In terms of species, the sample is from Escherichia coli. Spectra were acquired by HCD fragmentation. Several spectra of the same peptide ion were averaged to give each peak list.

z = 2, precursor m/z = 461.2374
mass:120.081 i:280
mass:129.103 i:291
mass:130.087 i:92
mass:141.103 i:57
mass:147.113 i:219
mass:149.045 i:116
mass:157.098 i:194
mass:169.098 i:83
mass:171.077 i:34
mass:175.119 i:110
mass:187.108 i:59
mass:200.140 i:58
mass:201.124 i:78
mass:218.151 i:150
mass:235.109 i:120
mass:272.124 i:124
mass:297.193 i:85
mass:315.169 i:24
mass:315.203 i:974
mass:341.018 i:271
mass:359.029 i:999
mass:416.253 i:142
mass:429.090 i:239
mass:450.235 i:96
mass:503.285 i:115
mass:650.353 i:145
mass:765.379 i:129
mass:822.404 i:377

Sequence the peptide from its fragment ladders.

The precursor appears at m/z 461.2374 with charge 2+; its neutral mass is 920.460 Da.

y ions in order from the C-terminus, measured from water plus a proton (19.018):
y1 147.113: +128.095 = K
y2 218.151: +71.038 = A
y3 315.203: +97.052 = P
y4 416.253: +101.050 = T
y5 503.285: +87.032 = S
y6 650.353: +147.068 = F
y7 765.379: +115.026 = D
y8 822.404: +57.025 = G
How far from the last y ion to MH+? 99.06 = V

b ions read from the N-terminal end; the starting point is a proton (1.007):
b ion 157.098: +156.091 = a gap that fits R, or G + V (order open)
b ion 272.124: +115.026 = D

Record: peptide VGDFSTPAK, matched; mass 920.460 Da, calculated.

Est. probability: 0.99
Annotation:
y3	315.203
y8	822.404
a2	129.103
Imm-F	120.081
y1	147.113
b2	157.098
y2	218.151
y6	650.353
y4	416.253
y7	765.379
b3	272.124
int(FS)	235.109
y5	503.285
y1-NH3	130.087
y3-H2O	297.193
int(PA)	169.098
y2-NH3	201.124
y2-H2O	200.140
int(PA-CO)	141.103